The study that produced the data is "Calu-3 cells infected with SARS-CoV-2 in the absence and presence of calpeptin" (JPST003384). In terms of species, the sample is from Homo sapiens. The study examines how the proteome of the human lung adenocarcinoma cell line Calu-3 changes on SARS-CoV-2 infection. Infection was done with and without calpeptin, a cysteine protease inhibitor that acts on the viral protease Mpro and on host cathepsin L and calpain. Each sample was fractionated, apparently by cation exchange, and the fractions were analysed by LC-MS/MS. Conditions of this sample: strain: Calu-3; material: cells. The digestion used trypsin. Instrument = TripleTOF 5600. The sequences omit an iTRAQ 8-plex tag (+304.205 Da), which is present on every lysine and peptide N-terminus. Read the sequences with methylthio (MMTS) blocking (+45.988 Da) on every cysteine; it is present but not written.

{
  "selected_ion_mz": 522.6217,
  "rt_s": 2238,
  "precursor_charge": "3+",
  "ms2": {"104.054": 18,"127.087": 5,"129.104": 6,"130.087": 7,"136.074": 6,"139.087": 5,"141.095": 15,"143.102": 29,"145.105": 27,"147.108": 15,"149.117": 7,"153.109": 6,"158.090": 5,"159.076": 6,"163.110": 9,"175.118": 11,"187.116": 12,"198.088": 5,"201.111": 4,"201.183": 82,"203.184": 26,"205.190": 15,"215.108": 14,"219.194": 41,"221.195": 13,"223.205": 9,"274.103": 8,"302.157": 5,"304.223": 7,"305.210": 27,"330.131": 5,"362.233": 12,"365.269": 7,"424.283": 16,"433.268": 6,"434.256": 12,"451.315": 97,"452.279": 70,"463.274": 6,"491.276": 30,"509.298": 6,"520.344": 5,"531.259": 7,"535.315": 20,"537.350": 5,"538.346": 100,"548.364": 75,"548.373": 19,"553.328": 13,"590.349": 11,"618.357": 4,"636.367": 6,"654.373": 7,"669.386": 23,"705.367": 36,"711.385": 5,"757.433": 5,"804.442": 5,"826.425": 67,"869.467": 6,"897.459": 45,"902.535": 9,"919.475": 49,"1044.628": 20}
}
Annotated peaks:
- y2, 538.35
- y1, 451.32
- b1, 452.28
- b5, 826.43
- b6, 897.46
- cleaved tag, 305.21
- y3, 669.39
- b2-18, 535.32
- imm(M), 104.05
- a1, 424.28
- b2, 553.33
- internal TGD, 274.10
- b3, 654.37
- b3-18, 636.37
- a6, 869.47
- y2-18, 520.34
- b4, 711.39
Top candidate: FTTGDAMSK
Probability: 99%
Mods: only the fixed ones
Formula: C54[13C]14H112N16[15N]2O21S
Calculated mass: 1564.8381 Da
Bond coverage: 8 of 8
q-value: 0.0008
Protein match: Coactosin-like protein (COTL1, Q14019)
Position in protein: 64-72
Species: Homo sapiens
Precursor neutral mass: 1564.843 Da
Residues whose order the peaks leave open: none